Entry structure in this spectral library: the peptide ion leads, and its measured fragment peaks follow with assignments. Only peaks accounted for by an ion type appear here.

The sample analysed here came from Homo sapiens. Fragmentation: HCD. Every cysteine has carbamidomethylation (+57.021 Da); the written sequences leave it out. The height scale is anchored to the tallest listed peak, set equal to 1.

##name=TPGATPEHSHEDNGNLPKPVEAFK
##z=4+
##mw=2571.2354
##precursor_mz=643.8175
m/z        int        assignment
110.07     0.05       immonium H
120.08     0.15       immonium F
129.10     0.25       y1-18
130.09     0.12       y1-17
147.11     0.17       y1
155.08     0.13       int(PG)
171.11     0.28       a2
199.11     0.23       b2
226.12     0.04       int(PGA)
226.15     0.23       int(PK)
238.12     0.06       b3-18
256.13     0.06       b3
294.18     0.06       y2
326.17     0.05       int(PVE)
327.17     0.14       b4
365.22     0.11       y3
458.27     0.15       y8^2
565.62     0.04       y15^3
618.56     1.00       y23^4
618.81     0.90       y23^4+i
639.32     0.16       precursor-18^4
639.56     0.25       precursor-17^4
639.81     0.12       precursor-17^4+i
690.38     0.47       y6
715.69     0.31       y19^3
749.36     0.28       y20^3
763.82     0.05       b15-18^2
764.31     0.04       b15-17^2
772.82     0.12       b15^2
773.05     0.13       y21^3
773.36     0.06       b8-18
792.06     0.53       y22^3
824.41     0.12       y23^3
847.93     0.12       y15^2
915.53     0.39       y8
1073.03    0.11       y19^2
Match probability: 99%

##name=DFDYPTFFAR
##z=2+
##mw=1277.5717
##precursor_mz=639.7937
m/z        int        assignment
120.08     0.12       immonium F
136.08     0.09       immonium Y
175.12     0.06       y1
181.10     0.02       int(PT-18)
199.11     0.01       int(PT)
221.13     0.04       int(TF-28)
235.11     0.67       a2
245.09     0.03       b2-18
246.16     0.01       y2
249.12     0.03       int(TF)
263.10     0.33       b2
328.17     0.03       int(PTF-18)
346.18     0.03       int(PTF)
360.12     0.04       b3-18
369.70     0.06       y6^2
376.20     0.01       y3-17
378.13     0.39       b3
393.22     0.05       y3
540.29     0.07       y4
564.29     0.01       int(PTFFA)
720.39     0.03       y6-18
721.37     0.06       y6-17
738.39     1.00       y6
901.46     0.23       y7
1016.48    0.24       y8
Match probability: 99%

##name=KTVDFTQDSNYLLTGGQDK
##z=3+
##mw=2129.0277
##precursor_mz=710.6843
m/z        int        assignment
120.08     0.09       immonium F
129.10     0.21       y1-18
130.09     0.01       y1-17
136.08     0.24       immonium Y
147.11     0.02       y1
173.13     0.01       int(TV-28)
187.15     0.01       int(LT-28)
199.18     0.02       int(LL-28)
201.12     0.02       int(TV)
203.07     0.02       int(DS)
215.14     0.02       int(LT)
227.18     0.01       int(LL)
230.11     0.03       int(TQ)
230.15     0.01       b2
244.09     0.02       int(QD)
249.16     0.03       int(YL-28)
250.12     0.02       int(NY-28)
262.14     0.09       y2
277.15     0.02       int(YL)
278.11     0.02       int(NY)
328.23     0.02       int(LLT)
329.22     0.06       b3
344.16     0.02       int(TGGQ)
345.14     0.02       int(TQD)
372.19     0.02       y3-18
444.25     0.07       b4
447.22     0.12       y4
480.17     0.02       int(DSNY)
504.24     0.68       y5
587.28     0.03       y6-18
591.32     0.11       b5
605.29     0.94       y6
674.35     0.02       b6-18
692.36     0.09       b6
700.37     0.11       y7-18
718.38     1.00       y7
813.46     0.08       y8-18
820.43     0.03       b7
831.46     0.38       y8
935.46     0.08       b8
994.53     0.09       y9
1108.56    0.02       y10
1119.49    0.02       b10-17
1136.53    0.16       b10
1299.59    0.12       b11
1412.69    0.02       b12
Match probability: 99%